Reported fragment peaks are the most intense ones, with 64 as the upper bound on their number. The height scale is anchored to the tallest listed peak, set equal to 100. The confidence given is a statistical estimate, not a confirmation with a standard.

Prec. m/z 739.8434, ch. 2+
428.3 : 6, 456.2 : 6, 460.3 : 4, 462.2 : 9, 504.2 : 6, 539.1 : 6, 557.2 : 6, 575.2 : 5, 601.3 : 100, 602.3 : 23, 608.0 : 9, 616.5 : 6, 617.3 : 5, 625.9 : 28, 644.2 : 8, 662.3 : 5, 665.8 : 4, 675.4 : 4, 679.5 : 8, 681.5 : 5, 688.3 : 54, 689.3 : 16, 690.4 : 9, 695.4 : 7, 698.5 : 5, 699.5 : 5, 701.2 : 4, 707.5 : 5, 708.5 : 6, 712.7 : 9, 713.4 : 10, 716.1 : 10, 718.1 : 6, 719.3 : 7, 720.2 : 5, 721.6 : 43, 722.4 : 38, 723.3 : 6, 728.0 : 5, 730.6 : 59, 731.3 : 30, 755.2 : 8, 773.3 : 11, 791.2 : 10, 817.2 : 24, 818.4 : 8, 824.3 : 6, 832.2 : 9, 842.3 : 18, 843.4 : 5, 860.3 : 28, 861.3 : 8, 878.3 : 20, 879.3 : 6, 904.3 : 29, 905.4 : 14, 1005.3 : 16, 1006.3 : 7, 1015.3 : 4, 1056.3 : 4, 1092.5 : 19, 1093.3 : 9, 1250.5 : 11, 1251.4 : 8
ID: VEGTSTSESPPTMR
Confidence: 99%
Modifications: none; Elemental formula: C59H99N17O25S
Fragment annotation:
y5 601.3
p-H2O(2+) 730.6
y6 688.3
y8 904.3
b9-H2O 860.3
y12(2+) 625.9
y7 817.2
y5+i 602.3
b9 878.3
y10 1092.5
y9 1005.3
y6+i 689.3
y8+i 905.4
y12 1250.5
b8-H2O 773.3
b8 791.2
y10+i 1093.3
y12+i 1251.4
y7+i 818.4
b9-H2O+i 861.3
b7-H2O 644.2
y9+i 1006.3
b9+i 879.3
y4 504.2
b5-H2O 456.2
b6-H2O 557.2
b6 575.2
b7 662.3

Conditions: This sample is of Magallana gigas origin. Sample conditions: material: gill mitochondria; extract: phosphoprotein-enriched mitochondrial proteins. Proteins were subjected to digestion with trypsin. Ions fragmented via CID. Expect fragment mass errors of up to 0.5 m/z.